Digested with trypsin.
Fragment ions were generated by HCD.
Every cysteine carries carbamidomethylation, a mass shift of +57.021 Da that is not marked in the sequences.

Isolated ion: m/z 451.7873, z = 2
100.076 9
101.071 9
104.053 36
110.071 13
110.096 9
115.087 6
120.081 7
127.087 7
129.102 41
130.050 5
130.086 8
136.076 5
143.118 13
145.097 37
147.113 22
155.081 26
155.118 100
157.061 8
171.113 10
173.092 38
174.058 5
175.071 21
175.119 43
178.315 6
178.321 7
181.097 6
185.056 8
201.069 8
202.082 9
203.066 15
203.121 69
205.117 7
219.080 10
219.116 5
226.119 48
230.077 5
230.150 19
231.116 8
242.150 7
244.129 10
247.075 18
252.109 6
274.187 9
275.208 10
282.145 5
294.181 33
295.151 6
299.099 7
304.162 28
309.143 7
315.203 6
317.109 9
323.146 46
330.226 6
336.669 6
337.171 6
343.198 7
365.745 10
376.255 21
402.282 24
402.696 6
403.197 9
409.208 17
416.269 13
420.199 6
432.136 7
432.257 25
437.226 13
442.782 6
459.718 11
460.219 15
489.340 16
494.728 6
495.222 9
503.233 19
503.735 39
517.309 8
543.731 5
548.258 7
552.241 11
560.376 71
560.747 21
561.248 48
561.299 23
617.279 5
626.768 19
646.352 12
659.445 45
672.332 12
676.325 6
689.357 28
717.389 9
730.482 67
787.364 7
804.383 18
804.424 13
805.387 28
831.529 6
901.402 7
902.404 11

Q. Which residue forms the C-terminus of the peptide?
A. Residue: lysine (K).

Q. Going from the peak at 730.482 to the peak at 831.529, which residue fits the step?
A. Difference 101.047, in line with threonine (T) (residue mass 101.048).

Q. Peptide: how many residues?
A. 9 amino acid residues.

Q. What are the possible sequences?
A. ATAVAITKK
Match probability: 0.99

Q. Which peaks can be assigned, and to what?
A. 129.102 y1-H2O | 130.086 y1-NH3 | 145.097 a2 | 147.113 y1 | 155.081 b2-H2O | 173.092 b2 | 226.119 b3-H2O | 242.150 internal AVA | 244.129 b3 | 275.208 y2 | 315.203 a4 | 330.226 y6++ | 343.198 b4 | 365.745 y7++ | 376.255 y3 | 416.269 y8++ | 442.782 parent-H2O++ | 489.340 y4 | 560.376 y5 | 659.445 y6 | 730.482 y7 | 831.529 y8